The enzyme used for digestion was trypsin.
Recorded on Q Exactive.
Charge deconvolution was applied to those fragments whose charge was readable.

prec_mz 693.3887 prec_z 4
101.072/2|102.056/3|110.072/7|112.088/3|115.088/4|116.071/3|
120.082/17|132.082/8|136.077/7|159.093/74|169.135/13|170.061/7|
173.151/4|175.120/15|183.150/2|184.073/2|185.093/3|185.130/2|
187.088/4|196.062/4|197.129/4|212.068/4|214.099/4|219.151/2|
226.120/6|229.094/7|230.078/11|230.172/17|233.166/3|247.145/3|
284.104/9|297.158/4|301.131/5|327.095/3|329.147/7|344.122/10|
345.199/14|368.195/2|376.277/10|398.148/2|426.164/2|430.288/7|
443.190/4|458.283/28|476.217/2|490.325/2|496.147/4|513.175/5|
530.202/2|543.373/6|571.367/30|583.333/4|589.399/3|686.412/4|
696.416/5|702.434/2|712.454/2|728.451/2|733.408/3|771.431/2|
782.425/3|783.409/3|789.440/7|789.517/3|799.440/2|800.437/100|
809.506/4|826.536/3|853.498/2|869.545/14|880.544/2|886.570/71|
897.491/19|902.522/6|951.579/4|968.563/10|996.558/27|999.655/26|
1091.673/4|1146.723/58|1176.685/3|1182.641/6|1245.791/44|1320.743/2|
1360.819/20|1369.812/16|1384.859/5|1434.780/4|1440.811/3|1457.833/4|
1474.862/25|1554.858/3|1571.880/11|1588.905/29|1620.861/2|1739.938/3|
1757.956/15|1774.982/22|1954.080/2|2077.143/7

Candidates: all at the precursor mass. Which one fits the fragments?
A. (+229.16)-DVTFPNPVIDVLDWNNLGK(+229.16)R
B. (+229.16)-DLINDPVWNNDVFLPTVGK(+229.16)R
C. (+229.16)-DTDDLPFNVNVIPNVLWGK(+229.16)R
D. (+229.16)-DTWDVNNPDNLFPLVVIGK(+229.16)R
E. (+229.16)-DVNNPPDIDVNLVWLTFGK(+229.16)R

Option B, (+229.16)-DLINDPVWNNDVFLPTVGK(+229.16)R. Matching b and y ions: 4 for A, 18 for B, 3 for C, 3 for D and 3 for E.

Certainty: firm
Annotation:
112.088 immonium R-17
120.082 immonium F
159.093 immonium W
169.135 int. PV-28
175.120 y1
197.129 int. PV
219.151 int. VF-28
229.094 int. NN
230.078 int. ND
230.172 intact tag
247.145 int. VF
301.131 int. WN
329.147 int. NDV
344.122 int. NND
345.199 b1
430.288 a2
443.190 int. NNDV
458.283 b2
476.217 int. NDVF
530.202 int. WNND
543.373 a3
571.367 b3
589.399 y3
712.454 int. PTVGK(+229.16)
782.425 b5-18
783.409 b5-17
789.517 y5
800.437 b5
869.545 y6-17
886.570 y6
897.491 b6
968.563 a7
996.558 b7
999.655 y7
1146.723 y8
1182.641 b8
1245.791 y9
1360.819 y10
1457.833 y11-17
1474.862 y11
1571.880 y12-17
1588.905 y12
1757.956 y13-17
1774.982 y13
1954.080 y15-17